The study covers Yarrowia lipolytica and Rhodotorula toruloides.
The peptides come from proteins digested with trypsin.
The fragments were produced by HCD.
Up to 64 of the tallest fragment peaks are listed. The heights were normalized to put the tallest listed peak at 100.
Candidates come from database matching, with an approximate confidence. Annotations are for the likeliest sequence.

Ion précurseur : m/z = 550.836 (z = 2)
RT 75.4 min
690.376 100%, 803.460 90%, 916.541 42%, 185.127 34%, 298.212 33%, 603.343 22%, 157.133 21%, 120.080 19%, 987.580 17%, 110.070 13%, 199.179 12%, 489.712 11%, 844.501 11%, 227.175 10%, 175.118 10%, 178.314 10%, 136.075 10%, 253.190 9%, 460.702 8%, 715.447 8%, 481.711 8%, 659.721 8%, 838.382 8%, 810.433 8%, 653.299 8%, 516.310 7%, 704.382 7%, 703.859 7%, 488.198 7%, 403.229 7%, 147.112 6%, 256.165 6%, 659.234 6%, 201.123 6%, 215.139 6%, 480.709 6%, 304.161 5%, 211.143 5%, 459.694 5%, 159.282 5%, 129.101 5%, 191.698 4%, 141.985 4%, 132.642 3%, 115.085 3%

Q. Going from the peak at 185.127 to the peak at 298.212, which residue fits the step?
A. Peak-to-peak difference 113.085; matches leucine or isoleucine (L/I), residue mass 113.084.

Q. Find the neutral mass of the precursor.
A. 1099.657 Da, calculated as (m/z − 1.00728) × 2.

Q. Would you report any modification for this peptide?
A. No, there is none to report.

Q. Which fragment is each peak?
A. [(157.133, "a2"), (175.118, "y1"), (185.127, "b2"), (199.179, "int(IL-CO)"), (201.123, "int(LS)"), (227.175, "int(IL)"), (298.212, "b3"), (304.161, "y2"), (403.229, "y3"), (516.310, "y4"), (603.343, "y5"), (690.376, "y6"), (803.460, "y7"), (916.541, "y8"), (987.580, "y9")]

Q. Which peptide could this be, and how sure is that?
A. LAILSSLVER
Match confidence: near certain, 99%